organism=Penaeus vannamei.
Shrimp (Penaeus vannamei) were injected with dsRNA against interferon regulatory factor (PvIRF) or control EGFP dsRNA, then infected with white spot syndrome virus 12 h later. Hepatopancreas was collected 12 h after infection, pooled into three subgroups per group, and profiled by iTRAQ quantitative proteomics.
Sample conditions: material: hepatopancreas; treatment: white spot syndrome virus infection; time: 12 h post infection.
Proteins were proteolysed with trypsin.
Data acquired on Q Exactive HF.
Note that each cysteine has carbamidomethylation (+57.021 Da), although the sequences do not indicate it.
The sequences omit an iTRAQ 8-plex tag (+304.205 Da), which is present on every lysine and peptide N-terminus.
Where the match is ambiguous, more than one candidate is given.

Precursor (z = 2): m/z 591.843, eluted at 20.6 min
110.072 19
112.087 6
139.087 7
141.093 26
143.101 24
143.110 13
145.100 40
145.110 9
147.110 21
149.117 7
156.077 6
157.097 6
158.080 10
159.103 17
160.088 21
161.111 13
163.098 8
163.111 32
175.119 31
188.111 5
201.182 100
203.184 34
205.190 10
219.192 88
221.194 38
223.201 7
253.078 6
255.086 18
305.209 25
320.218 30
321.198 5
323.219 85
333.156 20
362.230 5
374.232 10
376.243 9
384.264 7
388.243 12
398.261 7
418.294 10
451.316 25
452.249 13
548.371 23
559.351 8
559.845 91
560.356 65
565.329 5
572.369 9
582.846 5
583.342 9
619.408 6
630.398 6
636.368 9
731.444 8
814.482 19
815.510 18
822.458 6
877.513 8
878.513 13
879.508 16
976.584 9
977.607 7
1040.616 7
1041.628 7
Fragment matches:
175.12	y1 +R
559.35	y5
630.40	y6 +A
731.44	y7 +T
452.25	b1 +M(+15.99)
822.46	b5
559.85	p-CH4SO^2+
582.85	p-H2O^2+
583.34	p-NH3^2+
112.09	immonium R-NH3
Best match: M(+15.99)TAVVVSR [80%]; none of these [20%]
Neutral mass: 1181.671 Da